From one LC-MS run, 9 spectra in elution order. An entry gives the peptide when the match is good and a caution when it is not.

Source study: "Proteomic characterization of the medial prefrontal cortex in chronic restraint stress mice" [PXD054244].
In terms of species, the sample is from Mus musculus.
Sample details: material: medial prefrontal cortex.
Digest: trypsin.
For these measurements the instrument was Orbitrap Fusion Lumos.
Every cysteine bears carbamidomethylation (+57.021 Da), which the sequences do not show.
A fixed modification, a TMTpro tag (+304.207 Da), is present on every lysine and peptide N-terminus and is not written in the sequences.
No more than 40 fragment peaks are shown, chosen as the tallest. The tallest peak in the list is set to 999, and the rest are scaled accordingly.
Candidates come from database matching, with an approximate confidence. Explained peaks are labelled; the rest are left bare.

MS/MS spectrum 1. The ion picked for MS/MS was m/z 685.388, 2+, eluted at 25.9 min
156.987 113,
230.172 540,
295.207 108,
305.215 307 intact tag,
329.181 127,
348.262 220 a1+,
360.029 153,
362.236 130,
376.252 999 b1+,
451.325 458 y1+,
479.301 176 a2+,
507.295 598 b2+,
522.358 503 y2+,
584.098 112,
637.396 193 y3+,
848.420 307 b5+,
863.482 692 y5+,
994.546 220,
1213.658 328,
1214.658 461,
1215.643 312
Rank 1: AMPEDAK
Est. probability: 80%
Other contenders: none of these (confidence 20%)
Observed mass: 1368.761 Da

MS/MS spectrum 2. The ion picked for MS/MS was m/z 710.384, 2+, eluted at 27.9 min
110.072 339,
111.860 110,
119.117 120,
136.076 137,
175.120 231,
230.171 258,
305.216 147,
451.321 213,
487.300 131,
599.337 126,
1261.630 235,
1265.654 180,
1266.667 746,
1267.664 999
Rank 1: unassigned
Observed mass: 1418.753 Da

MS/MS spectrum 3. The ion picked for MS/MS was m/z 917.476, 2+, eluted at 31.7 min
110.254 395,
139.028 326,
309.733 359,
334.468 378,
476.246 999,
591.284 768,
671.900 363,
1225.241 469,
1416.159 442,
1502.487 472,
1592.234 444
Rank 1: none found
Observed mass: 1832.937 Da

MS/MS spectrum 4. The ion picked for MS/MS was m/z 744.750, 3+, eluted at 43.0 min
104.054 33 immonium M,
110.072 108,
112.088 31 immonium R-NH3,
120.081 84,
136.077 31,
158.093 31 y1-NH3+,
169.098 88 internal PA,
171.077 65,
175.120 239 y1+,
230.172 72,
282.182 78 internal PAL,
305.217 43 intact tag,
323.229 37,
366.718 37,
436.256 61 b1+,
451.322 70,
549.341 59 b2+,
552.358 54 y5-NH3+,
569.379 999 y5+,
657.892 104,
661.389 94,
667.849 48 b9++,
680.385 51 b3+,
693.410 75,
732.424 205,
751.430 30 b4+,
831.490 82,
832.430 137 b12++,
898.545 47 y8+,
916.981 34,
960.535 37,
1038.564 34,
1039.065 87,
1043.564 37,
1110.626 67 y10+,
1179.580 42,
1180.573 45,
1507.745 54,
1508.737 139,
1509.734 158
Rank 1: MIMATNRPDTLDPALLR
Est. probability: 90%
Mods: only the fixed ones
Observed mass: 2231.228 Da

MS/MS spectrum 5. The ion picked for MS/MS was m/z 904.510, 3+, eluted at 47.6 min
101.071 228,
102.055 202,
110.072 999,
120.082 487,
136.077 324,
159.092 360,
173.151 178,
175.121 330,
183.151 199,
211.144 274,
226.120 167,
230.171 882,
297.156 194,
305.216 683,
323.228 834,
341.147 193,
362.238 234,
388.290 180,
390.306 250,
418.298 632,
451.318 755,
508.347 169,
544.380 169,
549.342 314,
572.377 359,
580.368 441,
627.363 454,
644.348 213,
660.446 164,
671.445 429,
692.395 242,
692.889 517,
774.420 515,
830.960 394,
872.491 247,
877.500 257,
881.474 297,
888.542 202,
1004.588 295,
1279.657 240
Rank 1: no confident match
Observed mass: 2710.508 Da

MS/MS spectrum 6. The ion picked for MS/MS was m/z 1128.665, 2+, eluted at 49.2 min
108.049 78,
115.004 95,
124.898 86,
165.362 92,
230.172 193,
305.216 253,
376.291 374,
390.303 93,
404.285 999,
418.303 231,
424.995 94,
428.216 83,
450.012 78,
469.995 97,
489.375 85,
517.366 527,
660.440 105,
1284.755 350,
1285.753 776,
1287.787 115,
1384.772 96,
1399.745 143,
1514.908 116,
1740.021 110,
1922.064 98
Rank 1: not identified
Observed mass: 2255.315 Da

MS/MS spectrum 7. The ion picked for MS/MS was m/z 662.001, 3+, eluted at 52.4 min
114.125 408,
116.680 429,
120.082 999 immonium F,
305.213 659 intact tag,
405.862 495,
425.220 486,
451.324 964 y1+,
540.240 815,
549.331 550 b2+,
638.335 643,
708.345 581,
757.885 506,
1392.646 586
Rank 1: MLDNFECFGDK
Est. probability: 30%
Other contenders: none of these (confidence 70%)
Observed mass: 1982.981 Da

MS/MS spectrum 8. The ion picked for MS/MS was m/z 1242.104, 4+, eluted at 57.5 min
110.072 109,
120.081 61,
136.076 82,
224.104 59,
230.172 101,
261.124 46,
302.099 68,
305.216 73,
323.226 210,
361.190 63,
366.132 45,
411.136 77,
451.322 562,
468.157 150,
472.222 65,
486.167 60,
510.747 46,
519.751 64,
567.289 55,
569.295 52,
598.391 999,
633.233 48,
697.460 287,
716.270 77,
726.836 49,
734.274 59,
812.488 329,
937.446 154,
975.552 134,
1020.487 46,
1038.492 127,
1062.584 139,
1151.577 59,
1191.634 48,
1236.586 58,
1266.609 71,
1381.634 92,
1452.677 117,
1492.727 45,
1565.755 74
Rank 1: no confident match
Observed mass: 4964.387 Da

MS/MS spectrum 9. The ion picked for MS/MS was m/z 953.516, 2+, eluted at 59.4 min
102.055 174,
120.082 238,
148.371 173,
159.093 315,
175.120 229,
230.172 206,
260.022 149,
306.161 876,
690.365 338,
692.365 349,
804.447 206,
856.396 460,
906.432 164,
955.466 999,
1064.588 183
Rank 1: unidentified
Observed mass: 1905.017 Da